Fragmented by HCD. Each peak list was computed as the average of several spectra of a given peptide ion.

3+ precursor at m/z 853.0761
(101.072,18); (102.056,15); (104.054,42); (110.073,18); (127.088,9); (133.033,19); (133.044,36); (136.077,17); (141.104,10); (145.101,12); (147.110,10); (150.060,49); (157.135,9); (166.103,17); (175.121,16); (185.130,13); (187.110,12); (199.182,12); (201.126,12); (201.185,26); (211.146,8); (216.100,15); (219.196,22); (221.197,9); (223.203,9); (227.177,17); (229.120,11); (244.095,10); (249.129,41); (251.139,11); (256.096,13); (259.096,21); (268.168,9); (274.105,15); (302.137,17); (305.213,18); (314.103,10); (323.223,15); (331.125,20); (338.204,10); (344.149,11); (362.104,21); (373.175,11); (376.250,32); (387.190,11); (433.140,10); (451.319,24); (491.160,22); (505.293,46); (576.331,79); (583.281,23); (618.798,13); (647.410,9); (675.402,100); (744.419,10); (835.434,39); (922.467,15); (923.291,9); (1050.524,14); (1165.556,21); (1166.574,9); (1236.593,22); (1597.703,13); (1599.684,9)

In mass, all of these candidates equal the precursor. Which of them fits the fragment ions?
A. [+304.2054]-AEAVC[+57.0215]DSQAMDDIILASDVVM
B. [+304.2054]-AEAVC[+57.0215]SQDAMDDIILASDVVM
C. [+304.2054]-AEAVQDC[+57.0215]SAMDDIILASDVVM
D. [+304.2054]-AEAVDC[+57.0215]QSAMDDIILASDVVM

B, sequence [+304.2054]-AEAVC[+57.0215]SQDAMDDIILASDVVM.

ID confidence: 99%
Ions assigned:
675.402 → b4
576.331 → b3
150.060 → y1
505.293 → b2
104.054 → imm M
249.129 → y2
835.434 → b5
133.044 → imm C(cam)
376.250 → b1
1236.593 → b9
491.160 → int(C[+57.0215]SQD)
1165.556 → b8
362.104 → int(MDD)
331.125 → int(SQD)
101.072 → imm Q
305.213 → tag ion
302.137 → int(SDV)
227.177 → int(II)
102.056 → imm E
216.100 → int(SQ)
274.105 → int(ASD)
922.467 → b6
1050.524 → b7
185.130 → int(LA)
256.096 → int(ASD-H2O)
1597.703 → b12
199.182 → int(II-CO)
201.126 → int(DI-CO)
387.190 → int(LASD)
229.120 → int(DI)
373.175 → int(ASDV)
344.149 → int(DDI)
244.095 → int(QD)
433.140 → int(DAMD)
1166.574 → b8 M+1
647.410 → a4
157.135 → int(LA-CO)